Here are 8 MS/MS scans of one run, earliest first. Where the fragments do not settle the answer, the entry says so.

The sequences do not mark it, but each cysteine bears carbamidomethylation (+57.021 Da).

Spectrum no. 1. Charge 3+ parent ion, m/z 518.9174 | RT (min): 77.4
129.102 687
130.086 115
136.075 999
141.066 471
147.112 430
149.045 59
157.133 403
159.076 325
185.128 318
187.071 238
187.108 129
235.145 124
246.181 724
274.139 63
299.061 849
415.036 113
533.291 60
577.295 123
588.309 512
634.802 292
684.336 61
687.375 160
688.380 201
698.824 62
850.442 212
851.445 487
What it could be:
  ADVDYDKDVATDVK at M+1 (0.90)
Modifications: none
Explained intensity: 49%
Protein's organism: Pseudomonas putida
Ion assignments: [(129.10, "y1-18"), (130.09, "y1-17"), (136.08, "imm. Y"), (147.11, "y1"), (159.08, "a2"), (187.07, "b2"), (246.18, "y2"), (533.29, "y5"), (577.30, "y10^2+"), (634.80, "y11^2+"), (684.34, "y12^2+")]

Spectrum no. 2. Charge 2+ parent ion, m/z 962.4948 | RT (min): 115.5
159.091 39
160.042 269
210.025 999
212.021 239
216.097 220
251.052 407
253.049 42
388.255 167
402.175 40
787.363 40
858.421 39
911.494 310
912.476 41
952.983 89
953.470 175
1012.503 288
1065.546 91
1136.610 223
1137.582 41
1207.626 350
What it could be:
  TNWADKAAYDEAAKGLAK at M+1 (0.80)
Ion assignments: [(159.09, "imm. W"), (216.10, "b2"), (388.26, "y4"), (402.18, "b3"), (787.36, "b7"), (858.42, "b8"), (952.98, "precursor-18^2+"), (953.47, "precursor-17^2+"), (1065.55, "y10"), (1136.61, "y11"), (1207.63, "y12")]

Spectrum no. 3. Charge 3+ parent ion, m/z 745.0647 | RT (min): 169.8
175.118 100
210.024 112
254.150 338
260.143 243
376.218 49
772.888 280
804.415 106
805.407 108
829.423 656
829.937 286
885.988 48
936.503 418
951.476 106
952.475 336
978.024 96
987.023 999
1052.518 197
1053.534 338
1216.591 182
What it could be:
  MKTTLIAAAEVDRLETWQR at M+1 (0.90)
Modifications: none
Explained intensity: 57%
Protein's organism: Pseudomonas putida
Ion assignments: [(175.12, "y1"), (260.14, "b2"), (772.89, "y13^2+"), (829.42, "y14^2+"), (885.99, "y15^2+"), (936.50, "y16^2+"), (978.02, "y17-18^2+"), (987.02, "y17^2+")]

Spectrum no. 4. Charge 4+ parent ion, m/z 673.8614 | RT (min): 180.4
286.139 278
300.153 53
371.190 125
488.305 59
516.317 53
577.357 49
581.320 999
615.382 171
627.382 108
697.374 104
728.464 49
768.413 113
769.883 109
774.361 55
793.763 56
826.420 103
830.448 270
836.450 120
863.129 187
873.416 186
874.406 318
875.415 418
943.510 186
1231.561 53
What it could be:
  NAQELLHSPKDRSENLMIVDLLR at M+1 (0.55)
Ion assignments: [(516.32, "y4"), (615.38, "y5"), (728.46, "y6"), (943.51, "y16^2+")]

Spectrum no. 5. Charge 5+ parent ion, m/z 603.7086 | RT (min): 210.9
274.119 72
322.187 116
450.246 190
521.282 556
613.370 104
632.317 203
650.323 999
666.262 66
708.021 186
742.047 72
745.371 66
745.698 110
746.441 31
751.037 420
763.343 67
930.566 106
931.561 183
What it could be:
  KLATQALYQWHMAQHSLNEIEAQFR at M+1 (0.90)
Modifications: none
Explained intensity: 78%
Protein's organism: Pseudomonas putida
Ion assignments: [(322.19, "y2"), (450.25, "y3"), (521.28, "y4"), (613.37, "b6"), (632.32, "b16^3+"), (650.32, "y5"), (708.02, "b18^3+"), (751.04, "b19^3+")]

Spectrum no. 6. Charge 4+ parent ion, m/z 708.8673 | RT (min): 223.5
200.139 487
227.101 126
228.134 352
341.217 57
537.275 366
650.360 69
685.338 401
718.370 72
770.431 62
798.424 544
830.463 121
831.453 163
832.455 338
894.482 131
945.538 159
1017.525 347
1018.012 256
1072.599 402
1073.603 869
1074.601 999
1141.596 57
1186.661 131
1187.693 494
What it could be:
  ERNVWLPEVEITSHGLASYITFNR at M+1 (0.60)
Ion assignments: [(537.28, "y4"), (650.36, "y5"), (685.34, "b5"), (770.43, "a6"), (798.42, "b6"), (1141.60, "y10")]

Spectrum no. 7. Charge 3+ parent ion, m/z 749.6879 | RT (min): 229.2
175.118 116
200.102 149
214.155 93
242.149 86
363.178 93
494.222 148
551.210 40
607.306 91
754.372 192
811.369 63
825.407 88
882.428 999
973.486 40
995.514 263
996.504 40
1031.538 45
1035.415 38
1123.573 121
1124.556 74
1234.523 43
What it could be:
  QIM[Oxidation]TGQCSEAQIGAFLMGMR at M+2 (0.85)
Modifications: oxidation on M3
Explained intensity: 86%
Protein's organism: Pseudomonas putida
Ion assignments: [(175.12, "y1"), (200.10, "internal-AQ"), (214.16, "a2"), (242.15, "b2"), (363.18, "y3"), (494.22, "y4"), (607.31, "y5"), (754.37, "y6"), (825.41, "y7"), (882.43, "y8"), (995.51, "y9"), (1123.57, "y10")]

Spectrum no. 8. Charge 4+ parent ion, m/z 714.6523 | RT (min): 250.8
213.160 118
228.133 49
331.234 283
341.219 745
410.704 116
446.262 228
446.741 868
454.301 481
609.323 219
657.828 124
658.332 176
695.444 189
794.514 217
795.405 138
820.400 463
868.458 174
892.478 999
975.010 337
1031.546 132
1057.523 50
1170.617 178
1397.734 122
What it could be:
  IVQIIGAVIDVEFPRDVVPSVYN[Deamidated]ALK (0.90)
Modifications: deamidation on N23
Explained intensity: 76%
Protein's organism: Pseudomonas putida
Ion assignments: [(213.16, "b2"), (228.13, "internal-VQ"), (331.23, "y3"), (341.22, "b3"), (446.26, "y4"), (446.74, "y8^2+"), (454.30, "b4"), (609.32, "y5"), (695.44, "b7"), (794.51, "b8"), (892.48, "y8"), (975.01, "y17^2+"), (1031.55, "y18^2+")]

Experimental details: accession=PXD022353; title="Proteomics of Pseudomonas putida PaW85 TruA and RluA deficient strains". Sampled organism(s): Pseudomonas putida KT2440. Sample conditions: strain: PaW85 (KT2440 isogenic); material: whole cells; genotype: wild type; medium: M9 glucose + casamino acids; time: mid-log phase. Proteolysis was carried out with trypsin. Measured on LTQ Orbitrap XL.